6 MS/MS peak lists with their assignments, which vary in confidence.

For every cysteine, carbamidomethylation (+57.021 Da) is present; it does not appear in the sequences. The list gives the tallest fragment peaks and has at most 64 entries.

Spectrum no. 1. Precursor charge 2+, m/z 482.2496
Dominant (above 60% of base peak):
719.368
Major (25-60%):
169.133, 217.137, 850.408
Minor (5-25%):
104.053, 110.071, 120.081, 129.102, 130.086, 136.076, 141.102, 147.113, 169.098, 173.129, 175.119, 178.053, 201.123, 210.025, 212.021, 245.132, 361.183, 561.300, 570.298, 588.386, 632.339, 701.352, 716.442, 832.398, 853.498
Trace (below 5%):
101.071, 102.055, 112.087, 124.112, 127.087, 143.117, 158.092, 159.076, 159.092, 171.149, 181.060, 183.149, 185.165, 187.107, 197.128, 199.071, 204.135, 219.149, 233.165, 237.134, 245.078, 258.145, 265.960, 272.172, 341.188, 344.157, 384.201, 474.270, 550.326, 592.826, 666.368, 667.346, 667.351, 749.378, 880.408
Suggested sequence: IMSASLGER
Estimated confidence: 99%
Matched intensity: 48%; Bond coverage: 7 of 8
Annotated peaks: immonium E (102.055) | immonium M (104.053) | immonium R-NH3 (112.087) | y1-NH3 (158.092) | int. SA (159.076) | int. SL-CO (173.129) | y1 (175.119) | int. SL (201.123) | a2 (217.137) | b2 (245.132) | int. SLG (258.145) | y3-NH3 (344.157) | y3 (361.183) | y4 (474.270) | y5 (561.300) | y6 (632.339) | y7-H2O (701.352) | y7 (719.368) | y8-H2O (832.398) | y8 (850.408)

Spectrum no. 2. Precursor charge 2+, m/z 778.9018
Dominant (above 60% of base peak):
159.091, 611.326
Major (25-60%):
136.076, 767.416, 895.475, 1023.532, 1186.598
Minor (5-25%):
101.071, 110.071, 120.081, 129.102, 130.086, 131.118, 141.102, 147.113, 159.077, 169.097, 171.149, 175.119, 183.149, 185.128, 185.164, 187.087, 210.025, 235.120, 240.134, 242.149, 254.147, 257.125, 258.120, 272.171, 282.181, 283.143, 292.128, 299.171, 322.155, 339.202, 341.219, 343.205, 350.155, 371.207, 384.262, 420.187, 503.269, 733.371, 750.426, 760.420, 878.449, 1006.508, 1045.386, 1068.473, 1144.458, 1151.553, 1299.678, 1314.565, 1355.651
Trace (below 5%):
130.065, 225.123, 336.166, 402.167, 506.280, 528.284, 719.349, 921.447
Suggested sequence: LAWYQQK(fo)PGNAPR
Estimated confidence: 90%
Matched intensity: 62%; Bond coverage: 9 of 12
Annotated peaks: immonium Q (101.071) | immonium Y (136.076) | int. AP-CO (141.102) | immonium W (159.091) | int. AP (169.097) | y1 (175.119) | b2 (185.128) | int. K(fo)P (254.147) | int. QQ (257.125) | y2 (272.171) | int. YQ (292.128) | y3 (343.205) | b3 (371.207) | int. YQQ (420.187) | y6 (611.326) | y7 (767.416) | y8-NH3 (878.449) | y8 (895.475) | y9-NH3 (1006.508) | y9 (1023.532) | y10 (1186.598) | y11-NH3 (1355.651)

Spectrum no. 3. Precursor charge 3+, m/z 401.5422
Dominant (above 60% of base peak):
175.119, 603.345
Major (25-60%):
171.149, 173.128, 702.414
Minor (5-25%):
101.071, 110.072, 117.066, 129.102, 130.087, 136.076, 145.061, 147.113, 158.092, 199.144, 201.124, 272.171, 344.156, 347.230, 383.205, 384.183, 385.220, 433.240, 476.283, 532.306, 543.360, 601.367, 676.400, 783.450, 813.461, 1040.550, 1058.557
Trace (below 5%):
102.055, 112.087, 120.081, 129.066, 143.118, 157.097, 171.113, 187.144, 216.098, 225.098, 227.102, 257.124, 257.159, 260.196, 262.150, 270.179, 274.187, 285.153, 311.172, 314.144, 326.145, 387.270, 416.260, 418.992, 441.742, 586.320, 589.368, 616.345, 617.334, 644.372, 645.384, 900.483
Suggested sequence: GSGTSHSLTISR
Estimated confidence: 75%
Annotated peaks: immonium H (110.072) | immonium R-NH3 (112.087) | a2 (117.066) | b2 (145.061) | y1-NH3 (158.092) | y1 (175.119) | y2 (262.150) | int. TSH (326.145) | y8-H2O++ (441.742) | y4 (476.283) | y5 (589.368) | y6 (676.400) | y7 (813.461) | y8 (900.483) | y10-H2O (1040.550) | y10 (1058.557)

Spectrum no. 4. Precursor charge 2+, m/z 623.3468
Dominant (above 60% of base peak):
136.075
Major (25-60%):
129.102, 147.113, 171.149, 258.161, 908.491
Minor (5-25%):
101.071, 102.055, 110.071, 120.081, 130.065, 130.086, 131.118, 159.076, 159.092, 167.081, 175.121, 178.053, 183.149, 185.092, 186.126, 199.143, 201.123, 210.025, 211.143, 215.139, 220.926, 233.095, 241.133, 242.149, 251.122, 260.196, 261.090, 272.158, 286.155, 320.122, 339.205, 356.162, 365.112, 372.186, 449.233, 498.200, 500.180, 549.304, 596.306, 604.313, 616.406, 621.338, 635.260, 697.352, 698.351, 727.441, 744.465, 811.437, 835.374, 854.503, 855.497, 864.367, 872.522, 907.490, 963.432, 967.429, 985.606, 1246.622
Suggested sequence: EMLQQSK(fo)ILK
Estimated confidence: 80%
Other possibilities: EMLQQS(fo)KILK - 10%
Annotated peaks (top candidate): immonium Q (101.071) | a1 (102.055) | y1-H2O (129.102) | y1-NH3 (130.086) | y1 (147.113) | a2 (233.095) | y2 (260.196) | b2 (261.090) | b3-H2O (356.162) | int. QSK(fo) (372.186) | y5 (616.406) | y6-NH3 (727.441) | y6 (744.465) | y7-H2O (854.503) | y7-NH3 (855.497) | y7 (872.522) | y8 (985.606)

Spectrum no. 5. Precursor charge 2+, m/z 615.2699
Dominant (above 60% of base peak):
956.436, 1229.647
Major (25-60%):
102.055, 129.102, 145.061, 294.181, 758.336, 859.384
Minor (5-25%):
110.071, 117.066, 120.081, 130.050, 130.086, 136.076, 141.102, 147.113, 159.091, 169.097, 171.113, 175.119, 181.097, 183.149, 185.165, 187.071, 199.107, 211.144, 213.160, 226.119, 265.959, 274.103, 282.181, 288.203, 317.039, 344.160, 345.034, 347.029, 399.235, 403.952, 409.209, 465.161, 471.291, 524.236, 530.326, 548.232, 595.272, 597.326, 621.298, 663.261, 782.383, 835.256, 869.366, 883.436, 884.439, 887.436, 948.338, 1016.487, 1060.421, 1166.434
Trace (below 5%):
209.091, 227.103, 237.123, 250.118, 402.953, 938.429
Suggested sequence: SGEPTYADDFK
Estimated confidence: 99%
Matched intensity: 59%; Bond coverage: 9 of 10; Protein match: Immunoglobulin heavy variable V9-2 (Ighv9-2, A0A0B4J1J4); Position in protein: 74-84; Species: Mus musculus
Annotated peaks: immonium E (102.055) | a2 (117.066) | immonium F (120.081) | y1-H2O (129.102) | y1-NH3 (130.086) | immonium Y (136.076) | b2 (145.061) | y1 (147.113) | int. PT-CO (171.113) | int. PT-H2O (181.097) | int. GE (187.071) | int. PT (199.107) | int. EP-H2O (209.091) | int. EP (227.103) | b3 (274.103) | y2 (294.181) | y3 (409.209) | int. YADD (465.161) | y4 (524.236) | int. PTYAD (548.232) | y5 (595.272) | int. PTYADD (663.261) | y6 (758.336) | y7 (859.384) | y8-H2O (938.429) | y8 (956.436)

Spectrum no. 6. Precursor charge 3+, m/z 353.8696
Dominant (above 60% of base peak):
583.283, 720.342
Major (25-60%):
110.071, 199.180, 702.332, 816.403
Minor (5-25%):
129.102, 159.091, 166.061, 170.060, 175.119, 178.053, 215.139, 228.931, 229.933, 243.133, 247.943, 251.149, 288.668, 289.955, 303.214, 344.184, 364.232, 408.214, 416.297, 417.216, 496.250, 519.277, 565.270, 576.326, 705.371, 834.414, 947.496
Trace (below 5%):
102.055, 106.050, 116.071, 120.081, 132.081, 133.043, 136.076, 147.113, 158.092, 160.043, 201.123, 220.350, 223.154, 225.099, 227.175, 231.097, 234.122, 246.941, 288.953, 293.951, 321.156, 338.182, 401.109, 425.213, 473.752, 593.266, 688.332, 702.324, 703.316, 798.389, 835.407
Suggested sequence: LLIHSASYR
Estimated confidence: 75%
Annotated peaks: immonium H (110.071) | immonium Y (136.076) | y1-NH3 (158.092) | y1 (175.119) | a2 (199.180) | int. IH-CO (223.154) | int. HS (225.099) | b2 (227.175) | int. IH (251.149) | y2-NH3 (321.156) | y2 (338.182) | int. LIH (364.232) | y7-H2O++ (408.214) | y7++ (417.216) | y3 (425.213) | y4 (496.250) | y5-H2O (565.270) | y5 (583.283) | y6-H2O (702.332) | y6-NH3 (703.316) | y6 (720.342) | y7-NH3 (816.403)

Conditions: Sample from Mus musculus. The proteins underwent trypsin digestion. Peaks come from MaxQuant's processed lists, in which most multiply charged fragments are given as 1+.